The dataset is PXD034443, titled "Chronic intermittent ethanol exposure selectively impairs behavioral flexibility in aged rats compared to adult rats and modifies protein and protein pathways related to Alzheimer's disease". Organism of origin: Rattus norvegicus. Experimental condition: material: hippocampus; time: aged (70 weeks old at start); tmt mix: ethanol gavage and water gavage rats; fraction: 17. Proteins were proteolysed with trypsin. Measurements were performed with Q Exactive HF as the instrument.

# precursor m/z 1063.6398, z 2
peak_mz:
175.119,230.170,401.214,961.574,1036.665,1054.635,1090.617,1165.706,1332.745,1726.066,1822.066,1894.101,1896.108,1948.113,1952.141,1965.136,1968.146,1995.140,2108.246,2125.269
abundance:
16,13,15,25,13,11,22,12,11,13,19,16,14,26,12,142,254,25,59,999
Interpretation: [TMTpro]-GK[TMTpro]LEEQK[TMTpro]PER (confidence 90%)
Modifications: a TMTpro tag on the N-terminus, a TMTpro tag on K2 and a TMTpro tag on K7
Chemical formula: C75[13C]21H163N19[15N]6O27
Calculated monoisotopic mass: 2125.2677 Da
Error: -1.2 ppm
Intensity explained: 8%
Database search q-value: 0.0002
Marked peaks: 961.574: y_5 | 1090.617: y_6 | 175.119: y_1 | 401.214: y_3 | 1726.066: b_7 | 1036.665: b_4 | 1165.706: b_5 | 1332.745: y_8 | 1054.635: prec-H2O++